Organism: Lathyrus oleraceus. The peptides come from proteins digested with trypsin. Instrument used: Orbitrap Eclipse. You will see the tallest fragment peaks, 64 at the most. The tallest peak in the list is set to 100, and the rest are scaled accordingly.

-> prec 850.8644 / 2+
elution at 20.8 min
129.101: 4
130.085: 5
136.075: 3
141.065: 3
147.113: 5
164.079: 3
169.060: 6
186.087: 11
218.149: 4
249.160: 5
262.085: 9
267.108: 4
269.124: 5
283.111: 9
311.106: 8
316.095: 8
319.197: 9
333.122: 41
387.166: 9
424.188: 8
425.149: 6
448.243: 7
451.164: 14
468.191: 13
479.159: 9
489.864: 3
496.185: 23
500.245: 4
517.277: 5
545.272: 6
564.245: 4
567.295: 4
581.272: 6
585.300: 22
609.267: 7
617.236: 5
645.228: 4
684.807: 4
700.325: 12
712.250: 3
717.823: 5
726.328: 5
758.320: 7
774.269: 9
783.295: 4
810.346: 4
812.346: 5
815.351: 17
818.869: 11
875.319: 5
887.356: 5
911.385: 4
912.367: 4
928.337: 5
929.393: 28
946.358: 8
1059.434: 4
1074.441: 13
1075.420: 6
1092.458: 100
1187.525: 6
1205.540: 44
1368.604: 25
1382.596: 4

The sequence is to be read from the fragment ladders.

Taking the precursor at m/z 850.8644 with its charge of 2+, we get a neutral mass of 1699.714 Da.

Reading from the C-terminal end, the y series starts at water plus a proton (19.018):
y1 147.113: +128.095 = K
y2 218.149: +71.036 = A
y3 319.197: +101.048 = T
y4 448.243: +129.046 = E
y5 585.300: +137.057 = H
y6 700.325: +115.025 = D
y7 815.351: +115.026 = D
y8 929.393: +114.042 = N
y9 1092.458: +163.065 = Y
y10 1205.540: +113.082 = L/I
y11 1368.604: +163.064 = Y
Last y ion to whole peptide (MH+): 332.12 = unidentified residues

b ladder as read from the N-terminus, with a proton (1.007) as the base:
b2 186.087: +185.080 = possibly A + N, or G + Q (order not shown)
b3 333.122: +147.035 = M(+15.99)
b4 496.185: +163.063 = Y
b5 609.267: +113.082 = L/I

That gives <gap 185.080>M(ox)YLYNDDHETAK; these steps do not settle the rest. L stands for leucine or isoleucine, which have the same mass.

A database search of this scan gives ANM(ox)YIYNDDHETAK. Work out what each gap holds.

- AN: calculated 185.080, observed 185.080
Its calculated mass is 1699.715 Da, and the precursor gives 1699.714.

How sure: very strong
Fragment annotation: 147.113 -> y1; 218.149 -> y2; 319.197 -> y3; 448.243 -> y4; 585.300 -> y5; 700.325 -> y6; 815.351 -> y7; 929.393 -> y8; 1092.458 -> y9; 1205.540 -> y10; 1368.604 -> y11; 684.807 -> y11²⁺; 758.320 -> y12²⁺; 186.087 -> b2; 333.122 -> b3; 496.185 -> b4; 609.267 -> b5; 129.101 -> y1-H2O; 130.085 -> y1-NH3; 911.385 -> y8-H2O; 912.367 -> y8-NH3; 1074.441 -> y9-H2O; 1187.525 -> y10-H2O; 726.328 -> y12-CH4SO²⁺; 169.060 -> b2-NH3; 269.124 -> b3-CH4SO; 316.095 -> b3-NH3; 479.159 -> b4-NH3; 545.272 -> b5-CH4SO; 468.191 -> a4; 581.272 -> a5; 818.869 -> precursor-CH4SO²⁺; 262.085 -> internal-NM(ox); 267.108 -> internal-HE; 283.111 -> internal-M(ox)Y-CO; 311.106 -> internal-M(ox)Y; 424.188 -> internal-M(ox)YI; 425.149 -> internal-NM(ox)Y; 136.075 -> imm(Y)